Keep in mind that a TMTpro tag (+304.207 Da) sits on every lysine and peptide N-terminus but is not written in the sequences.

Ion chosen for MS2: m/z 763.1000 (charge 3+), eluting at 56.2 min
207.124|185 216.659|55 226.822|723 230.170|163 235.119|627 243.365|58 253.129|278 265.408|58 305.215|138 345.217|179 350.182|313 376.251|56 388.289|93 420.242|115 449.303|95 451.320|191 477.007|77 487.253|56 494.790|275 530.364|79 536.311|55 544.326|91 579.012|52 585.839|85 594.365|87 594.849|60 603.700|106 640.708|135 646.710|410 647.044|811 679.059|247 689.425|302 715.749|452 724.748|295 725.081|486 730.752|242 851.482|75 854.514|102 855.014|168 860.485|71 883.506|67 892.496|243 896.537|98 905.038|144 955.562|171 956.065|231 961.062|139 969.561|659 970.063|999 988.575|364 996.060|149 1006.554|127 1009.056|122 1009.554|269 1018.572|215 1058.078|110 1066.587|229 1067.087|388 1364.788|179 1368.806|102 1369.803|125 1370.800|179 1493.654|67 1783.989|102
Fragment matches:
253.129 → y2 +HP
350.182 → y3 +P
689.425 → b3 +RID
345.217 → b3++
988.575 → b6 +AID
494.790 → b6++
544.326 → b7++ +V
594.849 → b8++ +T
854.514 → b10++ +SK
905.038 → b11++ +T
969.561 → b12++ +E
235.119 → y2-H2O
585.839 → b8-H2O++
305.215 → whole tag
855.014 → b10++ 13C
970.063 → b12++ 13C
Assignment: RIDAIDVTSKTEPHP (99%)
Modified residues: only the fixed ones; Formula: C88[13C]14H169N23[15N]4O31; Theoretical neutral mass: 2286.2829 Da; Precursor mass error: -2.1 ppm; Bonds covered: 8 of 14; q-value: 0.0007; Order not fixed by the main ion series: R1-D3, A4-D6, S9-K10, H14-P15

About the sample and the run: Proteins were cut into peptides with trypsin. Recorded on Orbitrap Fusion Lumos.